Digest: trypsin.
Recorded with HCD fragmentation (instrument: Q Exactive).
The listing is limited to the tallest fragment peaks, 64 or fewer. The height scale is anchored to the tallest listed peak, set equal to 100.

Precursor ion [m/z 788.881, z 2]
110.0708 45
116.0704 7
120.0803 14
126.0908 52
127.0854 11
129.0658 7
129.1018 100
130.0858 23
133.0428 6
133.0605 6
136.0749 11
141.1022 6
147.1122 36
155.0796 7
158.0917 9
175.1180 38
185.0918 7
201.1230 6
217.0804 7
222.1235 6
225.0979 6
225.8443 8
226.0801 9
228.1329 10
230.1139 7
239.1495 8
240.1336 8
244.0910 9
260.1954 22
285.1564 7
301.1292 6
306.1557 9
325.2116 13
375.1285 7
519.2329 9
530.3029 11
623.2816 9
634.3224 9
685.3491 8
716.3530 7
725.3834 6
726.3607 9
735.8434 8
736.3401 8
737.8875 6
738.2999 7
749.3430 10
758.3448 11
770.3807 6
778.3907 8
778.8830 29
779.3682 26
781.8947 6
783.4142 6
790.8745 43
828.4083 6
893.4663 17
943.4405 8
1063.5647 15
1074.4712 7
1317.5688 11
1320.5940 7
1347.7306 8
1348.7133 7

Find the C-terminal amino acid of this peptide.
The residue is lysine (K).

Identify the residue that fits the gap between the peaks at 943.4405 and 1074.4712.
The match is methionine (M): gap 131.0307, residue mass 131.0405.

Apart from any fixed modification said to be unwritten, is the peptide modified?
The answer is no.

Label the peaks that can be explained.
129.1018 y1-H2O | 130.0858 y1-NH3 | 147.1122 y1 | 239.1495 b2-H2O | 240.1336 b2-NH3 | 260.1954 y2 | 634.3224 y5 | 749.3430 y6 | 828.4083 b7 | 943.4405 b8 | 1074.4712 b9 | 1317.5688 b11 | 1320.5940 y11

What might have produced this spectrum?
KQNSEQIDMQDIK
Confidence: confident, 99%

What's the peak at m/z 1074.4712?
m/z 1074.4712 = b9; the first 9 residues (KQNSEQIDM), charge 1+.

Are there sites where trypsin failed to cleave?
n = 1; after K1.

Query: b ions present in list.
b7, b8, b9 and b11.